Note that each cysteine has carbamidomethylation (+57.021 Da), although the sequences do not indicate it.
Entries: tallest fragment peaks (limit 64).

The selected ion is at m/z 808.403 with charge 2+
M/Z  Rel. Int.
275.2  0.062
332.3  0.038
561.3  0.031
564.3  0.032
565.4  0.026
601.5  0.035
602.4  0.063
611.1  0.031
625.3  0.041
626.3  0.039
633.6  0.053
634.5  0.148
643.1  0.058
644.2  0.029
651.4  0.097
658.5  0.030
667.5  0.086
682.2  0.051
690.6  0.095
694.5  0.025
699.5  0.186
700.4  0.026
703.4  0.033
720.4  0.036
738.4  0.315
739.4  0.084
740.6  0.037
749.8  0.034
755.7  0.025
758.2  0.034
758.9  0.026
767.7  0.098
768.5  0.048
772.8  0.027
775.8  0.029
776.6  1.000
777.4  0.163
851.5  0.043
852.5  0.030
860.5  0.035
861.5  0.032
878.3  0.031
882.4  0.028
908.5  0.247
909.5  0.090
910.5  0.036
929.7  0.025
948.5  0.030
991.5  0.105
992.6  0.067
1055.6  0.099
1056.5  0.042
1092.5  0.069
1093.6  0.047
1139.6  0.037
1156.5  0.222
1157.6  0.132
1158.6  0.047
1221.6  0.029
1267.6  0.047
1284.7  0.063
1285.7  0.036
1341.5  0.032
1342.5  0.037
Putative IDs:
1) AFIQTM[Oxidation]GISSSSDKK (99%)
Modified residues: oxidation on M6; Chemical formula: C68H114N18O25S; Theoretical neutral mass: 1614.7923 Da; Matched intensity: 42%; Bond coverage: 10 of 14; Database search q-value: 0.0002; Precursor neutral mass: 1614.791 Da; Stretches of unproven order: A1-F2, S11-D13
Marked peaks:
275.2 y2
564.3 y5
651.4 y6
738.4 y7
851.5 y8
908.5 y9
1055.6 y10
1156.5 y11
1284.7 y12
699.5 y13++
332.3 b3
561.3 b5
1341.5 b13
720.4 y7-H2O
1267.6 y12-NH3
860.5 b8-H2O
948.5 b9-NH3
690.6 y13-H2O++ or b6-H2O
739.4 y7 13C
852.5 y8 13C
909.5 y9 13C
1056.5 y10 13C
1157.6 y11 13C
1285.7 y12 13C

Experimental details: Species of origin: Sus scrofa domesticus. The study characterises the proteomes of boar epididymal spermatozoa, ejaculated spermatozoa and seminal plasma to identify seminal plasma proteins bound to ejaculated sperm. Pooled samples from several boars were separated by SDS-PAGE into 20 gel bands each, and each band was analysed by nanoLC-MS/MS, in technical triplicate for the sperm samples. Recorded for this sample: strain: Pietrain; material: ejaculated spermatozoa; health: mature fertile; fraction: gel band 3; extract: SDS extraction, SDS-PAGE in-gel tryptic digest. Digestion protease: trypsin. Acquired on LTQ Orbitrap Velos with CID. Fragment m/z values are accurate only to about 0.5.